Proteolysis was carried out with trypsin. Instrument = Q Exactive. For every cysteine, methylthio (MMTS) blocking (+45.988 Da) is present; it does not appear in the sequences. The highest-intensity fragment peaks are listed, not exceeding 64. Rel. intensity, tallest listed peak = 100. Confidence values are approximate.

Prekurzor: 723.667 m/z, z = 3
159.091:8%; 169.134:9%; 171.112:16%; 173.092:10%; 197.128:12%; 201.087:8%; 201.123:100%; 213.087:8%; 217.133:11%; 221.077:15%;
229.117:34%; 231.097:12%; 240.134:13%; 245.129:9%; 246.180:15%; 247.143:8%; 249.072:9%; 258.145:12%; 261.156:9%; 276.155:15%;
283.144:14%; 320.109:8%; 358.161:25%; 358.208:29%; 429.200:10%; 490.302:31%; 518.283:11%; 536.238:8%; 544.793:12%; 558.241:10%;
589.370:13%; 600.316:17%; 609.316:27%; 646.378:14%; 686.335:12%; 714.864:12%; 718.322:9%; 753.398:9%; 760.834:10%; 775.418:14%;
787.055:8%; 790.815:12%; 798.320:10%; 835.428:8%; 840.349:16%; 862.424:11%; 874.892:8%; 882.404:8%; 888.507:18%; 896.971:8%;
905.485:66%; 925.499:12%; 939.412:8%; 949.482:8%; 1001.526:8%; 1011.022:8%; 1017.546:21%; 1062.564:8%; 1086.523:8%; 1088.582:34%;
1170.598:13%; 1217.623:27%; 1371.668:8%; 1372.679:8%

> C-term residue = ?
The residue is lysine (K).

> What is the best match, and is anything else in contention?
{"KYEDICPSTHNMDVPFVK": "near certain"}

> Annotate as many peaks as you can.
y4+ = 490.302, b14++ = 840.349, y2+ = 246.180, y5+ = 589.370, y3++ = 197.128, y12++ = 686.335, b13++ = 790.815, b6+ = 798.320, y13++ = 760.834, y8+ = 949.482, y15++ = 874.892, y12+ M+1 = 1372.679, y7+ = 835.428, y12+ = 1371.668, y9+ = 1086.523, y16++ = 939.412, b4+ = 536.238

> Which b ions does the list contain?
b4, b6, b13 and b14.

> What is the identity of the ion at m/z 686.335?
The annotation at m/z 686.335 is y12++, which stands for the last 12 residues (PSTHNMDVPFVK), charge 2+.